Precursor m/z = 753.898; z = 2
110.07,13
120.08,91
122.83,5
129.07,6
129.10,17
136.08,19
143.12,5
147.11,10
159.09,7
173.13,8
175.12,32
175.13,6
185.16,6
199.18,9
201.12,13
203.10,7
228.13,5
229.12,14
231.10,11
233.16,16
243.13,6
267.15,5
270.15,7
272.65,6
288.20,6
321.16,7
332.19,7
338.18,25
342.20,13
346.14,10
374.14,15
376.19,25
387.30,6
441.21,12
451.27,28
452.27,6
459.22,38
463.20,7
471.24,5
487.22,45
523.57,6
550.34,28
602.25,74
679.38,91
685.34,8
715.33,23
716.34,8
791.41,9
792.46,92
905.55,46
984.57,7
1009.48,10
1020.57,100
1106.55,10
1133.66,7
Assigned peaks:
y1 +R	175.12
y2 +Y	338.18
y3 +I	451.27
y4 +V	550.34
y5 +E	679.38
y6 +I	792.46
y7 +L	905.55
y8 +D	1020.57
y9 +I	1133.66
b3 +[Gln->pyro-Glu]-QDF	374.14
b4 +I	487.22
b5 +D	602.25
b6 +L	715.33
y2-NH3	321.16
a3	346.14
a4	459.22
int. ID-CO	201.12
int. ID	229.12
int. IDL	342.20
int. DFI	376.19
int. DLIE	471.24
immonium F	120.08
immonium Y	136.08
Putative peptide: [Gln->pyro-Glu]-QDFIDLIEVIYR (confidence 99%)
Mods: cyclisation to pyroglutamate on the N-terminus | Molecular formula: C71H107N15O21 | Intensity explained: 77% | Backbone bonds with an ion: 9 of 11 | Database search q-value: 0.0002 | From protein: Thioredoxin-like protein 4B (TXNL4B, Q9NX01) | Position in protein: 110-121 | Taxon: Homo sapiens

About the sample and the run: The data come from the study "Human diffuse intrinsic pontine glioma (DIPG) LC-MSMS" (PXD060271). The sample was prepared from Homo sapiens. The sample: material: cells; extract: anti-Flag immunoprecipitation. Digestion enzyme: trypsin. Acquired on Q Exactive HF with HCD.